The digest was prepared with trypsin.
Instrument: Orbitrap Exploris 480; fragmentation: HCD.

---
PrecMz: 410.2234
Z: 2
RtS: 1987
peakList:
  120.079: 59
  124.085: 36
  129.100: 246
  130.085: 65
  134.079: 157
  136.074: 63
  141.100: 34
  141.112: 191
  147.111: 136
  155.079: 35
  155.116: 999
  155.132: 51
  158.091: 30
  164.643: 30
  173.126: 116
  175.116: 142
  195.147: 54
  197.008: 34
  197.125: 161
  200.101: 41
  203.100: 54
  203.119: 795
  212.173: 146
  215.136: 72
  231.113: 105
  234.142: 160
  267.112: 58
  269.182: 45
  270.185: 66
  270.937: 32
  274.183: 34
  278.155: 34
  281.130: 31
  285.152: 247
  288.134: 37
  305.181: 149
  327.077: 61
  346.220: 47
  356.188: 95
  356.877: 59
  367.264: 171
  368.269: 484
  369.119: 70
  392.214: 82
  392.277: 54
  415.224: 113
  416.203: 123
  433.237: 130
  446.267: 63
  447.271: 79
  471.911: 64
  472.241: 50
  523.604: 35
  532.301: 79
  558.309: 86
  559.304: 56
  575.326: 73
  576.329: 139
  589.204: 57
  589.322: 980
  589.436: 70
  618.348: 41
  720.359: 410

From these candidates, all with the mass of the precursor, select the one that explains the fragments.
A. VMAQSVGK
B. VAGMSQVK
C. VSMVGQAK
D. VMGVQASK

The answer is D. How many b and y ions match? 4 for A, 2 for B, 2 for C and 9 for D.

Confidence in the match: 0.99
Explained peaks: {"129.10": "y1-18", "130.09": "y1-17", "147.11": "y1", "203.12": "a2", "231.11": "b2", "234.14": "y2", "285.15": "int. GVQ", "288.13": "b3", "305.18": "y3", "356.19": "int. GVQA", "415.22": "y4-18", "433.24": "y4", "532.30": "y5", "589.32": "y6", "720.36": "y7"}